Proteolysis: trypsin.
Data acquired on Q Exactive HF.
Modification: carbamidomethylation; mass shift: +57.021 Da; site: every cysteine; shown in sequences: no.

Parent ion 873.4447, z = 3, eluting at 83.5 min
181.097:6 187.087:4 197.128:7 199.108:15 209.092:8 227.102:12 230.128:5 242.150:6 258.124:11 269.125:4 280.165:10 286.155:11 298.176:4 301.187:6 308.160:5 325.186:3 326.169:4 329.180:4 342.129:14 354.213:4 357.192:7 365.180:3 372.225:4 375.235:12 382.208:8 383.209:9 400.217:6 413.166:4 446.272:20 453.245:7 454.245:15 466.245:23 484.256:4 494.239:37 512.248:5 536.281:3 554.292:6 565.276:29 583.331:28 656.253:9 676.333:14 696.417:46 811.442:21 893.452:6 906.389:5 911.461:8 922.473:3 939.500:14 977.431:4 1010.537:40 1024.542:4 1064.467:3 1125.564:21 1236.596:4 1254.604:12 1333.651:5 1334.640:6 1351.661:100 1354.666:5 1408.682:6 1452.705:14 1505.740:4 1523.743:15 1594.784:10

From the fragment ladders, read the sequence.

The precursor, m/z 873.4447 with charge state 3+, has neutral mass 2617.312 Da.

In the y series, reading runs from the C-terminus and begins at water plus a proton (19.018):
y ion 375.235: +356.217 = a gap that this step does not resolve
y ion 446.272: +71.037 = A
y ion 583.331: +137.059 = H
y ion 696.417: +113.086 = L/I
y ion 811.442: +115.025 = D
y ion 939.500: +128.058 = Q
y ion 1010.537: +71.037 = A
y ion 1125.564: +115.027 = D
y ion 1254.604: +129.040 = E
y ion 1351.661: +97.057 = P
y ion 1452.705: +101.044 = T
y ion 1523.743: +71.038 = A
y ion 1594.784: +71.041 = A
MH+ - last y ion: 1023.54 = a gap that this step does not resolve

For the b series, read from the N-terminus and start from a proton (1.007):
b2 227.102: +226.095 = a gap that fits E + P (order open)
b3 326.169: +99.067 = V
b4 512.248: +186.079 = W
b ion 911.461: +399.213 = a gap that this step does not resolve
b ion 1024.542: +113.081 = L/I

Combined: {226.095}VW{399.213}LAATPEDAQDLHA{356.217}. These steps give only the mass of each gap. Any L could be I.

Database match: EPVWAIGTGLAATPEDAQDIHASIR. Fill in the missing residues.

226.095 = EP (calculated 226.095)
399.213 = AIGTG (calculated 399.212)
356.217 = SIR (calculated 356.217)
Calculated mass 2617.314 Da; observed 2617.312 Da.

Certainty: 99%
Peak labels: 197.13 int PV, 199.11 a(2), 209.09 b(2)-18, 227.10 b(2), 230.13 int WA-28, 242.15 int AIG, 258.12 int WA, 286.16 int VW, 298.18 a(3), 308.16 b(3)-18, 326.17 b(3), 329.18 int IGTG, 342.13 int PED, 357.19 int VWA, 375.24 y(3), 383.21 int PVW, 413.17 int PEDA, 446.27 y(4), 454.25 int PVWA, 484.26 a(4), 494.24 b(4)-18, 512.25 b(4), 565.28 b(5)-18, 583.33 y(5), 656.25 int PEDAQD, 676.33 y(12)^2, 696.42 y(6), 811.44 y(7), 893.45 b(9)-18, 911.46 b(9), 922.47 y(8)-17, 939.50 y(8), 1010.54 y(9), 1024.54 b(10), 1125.56 y(10), 1236.60 y(11)-18, 1254.60 y(11), 1333.65 y(12)-18, 1334.64 y(12)-17, 1351.66 y(12), 1452.71 y(13), 1505.74 y(14)-18, 1523.74 y(14), 1594.78 y(15)